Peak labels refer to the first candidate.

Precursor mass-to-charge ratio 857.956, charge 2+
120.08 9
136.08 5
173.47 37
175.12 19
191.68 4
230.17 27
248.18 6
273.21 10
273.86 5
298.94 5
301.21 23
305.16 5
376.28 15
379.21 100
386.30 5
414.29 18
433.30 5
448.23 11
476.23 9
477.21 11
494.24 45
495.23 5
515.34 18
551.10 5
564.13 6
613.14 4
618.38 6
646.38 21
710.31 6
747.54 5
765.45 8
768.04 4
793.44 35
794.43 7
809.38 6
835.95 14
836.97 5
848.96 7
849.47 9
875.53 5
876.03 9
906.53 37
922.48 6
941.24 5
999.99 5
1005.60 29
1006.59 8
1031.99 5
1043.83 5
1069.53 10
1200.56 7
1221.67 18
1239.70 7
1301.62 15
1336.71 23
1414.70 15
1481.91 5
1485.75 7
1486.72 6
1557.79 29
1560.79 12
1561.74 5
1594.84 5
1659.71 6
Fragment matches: 175.12 (y1 +R), 379.21 (y3 +GF), 494.24 (y4 +D), 710.31 (y6 +TD), 809.38 (y7 +V), 922.48 (y8 +L), 1069.53 (y9 +F), 1200.56 (y10 +M), 1301.62 (y11 +T), 1414.70 (y12 +L), 301.21 (b1 +(tmt)-A), 414.29 (b2 +L), 515.34 (b3 +T), 646.38 (b4 +M), 793.44 (b5 +F), 906.53 (b6 +L), 1005.60 (b7 +V), 1221.67 (b9 +TD), 1336.71 (b10 +D), 305.16 (y2-NH3), 476.23 (y4-H2O), 477.21 (y4-NH3), 273.21 (a1), 386.30 (a2), 618.38 (a4), 765.45 (a5), 848.96 (precursor-H2O(2+)), 120.08 (imm. F), 230.17 (tag ion)
Sequences that fit: {"(tmt)-ALTMFLVTDDGFR": "99%"}
Mods: a TMT 6/10/11-plex tag on the N-terminus
Molecular formula: C75[13C]4H124N17[15N]O22S
Monoisotopic mass: 1713.8963 Da
Bonds covered: 10 of 12
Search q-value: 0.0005
Protein match: FAS1 domain-containing protein (CHLRE_09g394200v5, A0A2K3DDA0)

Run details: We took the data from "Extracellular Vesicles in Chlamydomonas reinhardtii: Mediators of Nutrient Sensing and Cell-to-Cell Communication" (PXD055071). Sampled organism(s): Chlamydomonas reinhardtii. The study examines extracellular vesicles released by the green microalga Chlamydomonas reinhardtii at different growth stages and under nitrogen depletion. EV proteomes were compared across logarithmic growth, nitrogen depletion and plateau (stationary) stage cultures, each in triplicate. The sample: material: extracellular vesicles from culture medium. For digestion, trypsin was used. Acquisition details: instrument Orbitrap Fusion, fragmentation HCD.